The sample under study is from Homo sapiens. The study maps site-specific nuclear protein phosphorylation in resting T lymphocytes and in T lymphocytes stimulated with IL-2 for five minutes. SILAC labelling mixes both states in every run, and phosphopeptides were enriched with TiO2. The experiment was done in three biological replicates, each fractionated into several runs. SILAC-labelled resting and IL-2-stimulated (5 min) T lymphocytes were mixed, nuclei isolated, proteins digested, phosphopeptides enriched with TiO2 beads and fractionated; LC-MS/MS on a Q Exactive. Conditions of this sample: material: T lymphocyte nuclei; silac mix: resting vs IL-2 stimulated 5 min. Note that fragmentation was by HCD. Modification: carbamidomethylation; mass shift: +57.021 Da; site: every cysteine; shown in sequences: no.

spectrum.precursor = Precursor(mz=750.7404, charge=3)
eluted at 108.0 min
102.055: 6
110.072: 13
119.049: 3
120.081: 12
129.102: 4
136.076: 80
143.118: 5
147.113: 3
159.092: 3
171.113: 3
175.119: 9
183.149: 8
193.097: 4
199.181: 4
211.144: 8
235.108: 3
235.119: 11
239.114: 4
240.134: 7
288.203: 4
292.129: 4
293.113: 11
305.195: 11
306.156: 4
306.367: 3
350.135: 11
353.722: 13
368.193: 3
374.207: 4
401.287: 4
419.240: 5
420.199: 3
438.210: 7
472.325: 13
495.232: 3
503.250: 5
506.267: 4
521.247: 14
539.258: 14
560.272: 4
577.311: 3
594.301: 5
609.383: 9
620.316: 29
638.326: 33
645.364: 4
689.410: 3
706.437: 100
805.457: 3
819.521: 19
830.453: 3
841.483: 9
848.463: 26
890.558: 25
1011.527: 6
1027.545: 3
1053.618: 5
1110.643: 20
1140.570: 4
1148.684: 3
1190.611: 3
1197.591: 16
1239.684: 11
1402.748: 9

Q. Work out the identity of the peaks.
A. 175.119 [y1+ +R]; 288.203 [y2+ +L]; 401.287 [y3+ +I]; 472.325 [y4+ +A]; 609.383 [y5+ +H]; 305.195 [y5++]; 706.437 [y6+ +P]; 353.722 [y6++]; 819.521 [y7+ +L]; 890.558 [y8+ +A]; 1053.618 [y9+ +Y]; 1110.643 [y10+ +G]; 1239.684 [y11+ +E]; 1402.748 [y12+ +Y]; 438.210 [b4+]; 539.258 [b5+ +T]; 638.326 [b6+ +V]; 368.193 [b7++ +P]; 848.463 [b8+ +I]; 1011.527 [b9+ +Y]; 506.267 [b9++]; 1140.570 [b10+ +E]; 1197.591 [b11+ +G]; 689.410 [y6-NH3+]; 420.199 [b4-H2O+]; 521.247 [b5-H2O+]; 620.316 [b6-H2O+]; 830.453 [b8-H2O+]; 183.149 [internal-PI-CO]; 211.144 [internal-PI]; 235.108 [internal-YA]; 235.119 [internal-PH]; 239.114 [internal-TH]; 292.129 [internal-GYA]; 293.113 [internal-YE]; 306.156 [internal-PHA]; 350.135 [internal-YEG]; 374.207 [internal-PIY]; 419.240 [internal-ALPH]; 503.250 [internal-PIYE]; 560.272 [internal-PIYEG]; 102.055 [imm E]; 110.072 [imm H]; 136.076 [imm Y]

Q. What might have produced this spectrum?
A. [+43.0058]-GVTHTVPIYEGYALPHAILR
How sure: 0.99

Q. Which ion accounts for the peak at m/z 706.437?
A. The ion observed at m/z 706.437 is y6+. It represents the last 6 residues (PHAILR), charge 1+.

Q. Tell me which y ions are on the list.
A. y1, y2, y3, y4, y5, y6, y7, y8, y9, y10, y11 and y12.

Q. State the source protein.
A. Actin, cytoplasmic 2 (ACTG1, P63261), residues 158 to 177; number of other genes with the same peptide: 1.